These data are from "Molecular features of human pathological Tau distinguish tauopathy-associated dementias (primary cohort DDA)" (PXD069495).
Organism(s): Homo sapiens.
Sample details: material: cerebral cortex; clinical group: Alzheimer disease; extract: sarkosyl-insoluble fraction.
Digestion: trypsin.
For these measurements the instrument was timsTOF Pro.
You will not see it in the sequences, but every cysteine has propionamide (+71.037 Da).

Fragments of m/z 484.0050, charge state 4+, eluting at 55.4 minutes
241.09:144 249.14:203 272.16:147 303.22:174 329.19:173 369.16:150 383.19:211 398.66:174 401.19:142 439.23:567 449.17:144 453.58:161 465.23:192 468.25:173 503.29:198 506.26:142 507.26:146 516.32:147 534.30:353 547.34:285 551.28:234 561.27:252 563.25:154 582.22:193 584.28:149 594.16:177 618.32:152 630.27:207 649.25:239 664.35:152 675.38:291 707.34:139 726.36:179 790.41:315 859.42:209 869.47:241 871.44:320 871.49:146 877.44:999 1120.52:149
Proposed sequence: IASVIESLGWSDEKDKR
Conf.: 90%
Formula: C84H137N23O29; Calculated monoisotopic mass: 1931.9953 Da; Share of listed intensity explained: 37%; Protein's organism: Homo sapiens
Peak labels: [(303.22, "y2"), (675.38, "y5"), (790.41, "y6"), (877.44, "y7"), (439.23, "y7++"), (1120.52, "y9"), (272.16, "b3"), (329.19, "y5-H2O++"), (859.42, "y7-H2O"), (871.44, "b16-NH3++")]